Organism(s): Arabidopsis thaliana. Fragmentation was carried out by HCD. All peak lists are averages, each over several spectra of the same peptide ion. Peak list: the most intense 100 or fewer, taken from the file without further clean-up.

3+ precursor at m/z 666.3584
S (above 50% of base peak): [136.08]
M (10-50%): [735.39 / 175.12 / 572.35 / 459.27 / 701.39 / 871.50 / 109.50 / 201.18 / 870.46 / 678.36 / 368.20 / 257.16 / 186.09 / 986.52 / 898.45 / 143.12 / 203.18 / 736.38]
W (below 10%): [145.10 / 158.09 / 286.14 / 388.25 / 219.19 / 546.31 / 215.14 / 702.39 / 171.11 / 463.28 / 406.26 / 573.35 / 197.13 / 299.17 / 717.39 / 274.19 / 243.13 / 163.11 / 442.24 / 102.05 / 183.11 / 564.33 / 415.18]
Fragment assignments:
175.12: y1
274.19: y2
459.27: y4
572.35: y5
701.39: y6
871.50: y8
986.52: y9
406.26: b1
463.28: b2
564.33: b3
678.36: b4
735.39: b5
898.45: b6
158.09: y1-17
257.16: y2-17
442.24: y4-17
546.31: b3-18
870.46: a6
143.12: internal GL-28
171.11: internal GL
186.09: internal GQ
215.14: internal LE-28
243.13: internal LE
286.14: internal LDG
299.17: internal IGQ
415.18: internal DGLE
102.05: immonium E
136.08: immonium Y
573.35: y5 iso1
702.39: y6 iso1
736.38: b5 iso1
Leading candidate: [iTRAQ8plex]-TGTNGYLDGLEIGQVR (confidence 99%)
Mods: an iTRAQ 8-plex tag on the N-terminus
Elemental formula: C79[13C]7H141N24[15N]O29
Matched intensity: 82%
Source protein: ATP synthase subunit alpha, chloroplastic (atpA, P56757)